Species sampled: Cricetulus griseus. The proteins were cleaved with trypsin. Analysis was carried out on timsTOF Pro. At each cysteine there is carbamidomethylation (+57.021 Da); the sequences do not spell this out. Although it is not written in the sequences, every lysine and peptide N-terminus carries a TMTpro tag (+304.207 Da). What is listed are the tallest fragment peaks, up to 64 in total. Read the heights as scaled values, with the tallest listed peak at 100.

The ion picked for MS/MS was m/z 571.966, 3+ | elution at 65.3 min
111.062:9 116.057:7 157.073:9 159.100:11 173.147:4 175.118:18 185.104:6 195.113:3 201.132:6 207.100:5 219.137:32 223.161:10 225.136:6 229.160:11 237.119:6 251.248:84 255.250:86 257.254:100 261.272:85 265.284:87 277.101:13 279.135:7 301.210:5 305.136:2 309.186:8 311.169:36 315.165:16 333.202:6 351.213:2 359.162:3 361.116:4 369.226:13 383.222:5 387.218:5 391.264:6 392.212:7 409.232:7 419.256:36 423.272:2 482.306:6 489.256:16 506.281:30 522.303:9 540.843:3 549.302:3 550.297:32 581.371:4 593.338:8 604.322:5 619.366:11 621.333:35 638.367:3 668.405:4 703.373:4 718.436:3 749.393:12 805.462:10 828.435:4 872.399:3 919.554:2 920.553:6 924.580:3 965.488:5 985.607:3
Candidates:
- NMAQCSVLPPRH [confident]
Formula: C66[13C]7H121N21[15N]2O20S2; Theoretical neutral mass: 1712.8775 Da; Share of listed intensity explained: 22%; Bond coverage: 9 of 11; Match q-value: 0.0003; Residues the ladder does not order: P10-H12
Marked peaks:
351.213: y6-NH3++
391.264: a1
409.232: y3
419.256: b1
489.256: y4-NH3
506.281: y4
522.303: a2
550.297: b2
593.338: a3
619.366: y5
621.333: b3
718.436: y6
749.393: b4
805.462: y7
965.488: y8